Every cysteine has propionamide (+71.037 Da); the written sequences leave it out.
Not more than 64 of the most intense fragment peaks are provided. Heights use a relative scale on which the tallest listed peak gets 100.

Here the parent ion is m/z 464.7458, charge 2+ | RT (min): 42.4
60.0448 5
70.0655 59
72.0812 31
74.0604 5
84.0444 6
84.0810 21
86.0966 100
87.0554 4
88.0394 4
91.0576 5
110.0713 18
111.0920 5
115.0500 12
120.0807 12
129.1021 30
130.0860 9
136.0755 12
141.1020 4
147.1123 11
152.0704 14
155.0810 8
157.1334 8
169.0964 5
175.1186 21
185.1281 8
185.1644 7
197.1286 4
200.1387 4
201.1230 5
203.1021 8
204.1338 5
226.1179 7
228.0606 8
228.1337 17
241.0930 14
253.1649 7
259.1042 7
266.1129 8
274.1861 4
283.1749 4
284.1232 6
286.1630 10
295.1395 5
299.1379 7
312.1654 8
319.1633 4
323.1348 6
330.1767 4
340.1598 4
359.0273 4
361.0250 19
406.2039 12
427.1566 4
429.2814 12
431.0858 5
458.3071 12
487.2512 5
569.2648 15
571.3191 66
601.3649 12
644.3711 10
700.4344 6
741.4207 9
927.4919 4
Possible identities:
  GGGSVPGIER - 55%
Precursor neutral mass: 927.477 Da
Peak annotations: 86.10 [Imm-L/I], 571.32 [y5], 70.07 [Imm-P], 72.08 [Imm-V], 175.12 [y1], 241.09 [b4-H2O], 115.05 [b2], 286.16 [y5^2+], 155.08 [int(PG)], 259.10 [b4], 84.04 [Imm-E-H2O], 60.04 [Imm-S], 197.13 [int(VP)], 87.06 [a2], 340.16 [b5-H2O]

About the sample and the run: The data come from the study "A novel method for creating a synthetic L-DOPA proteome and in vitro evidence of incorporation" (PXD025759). Origin (species): Homo sapiens. Sample details: strain: SH-SY5Y; material: cell lysate tryptic digest (pooled, untreated cells); treatment: tyrosinase conversion; dose: tyrosinase:peptide 1:1. The proteins had been digested by trypsin. Instrument | Q Exactive.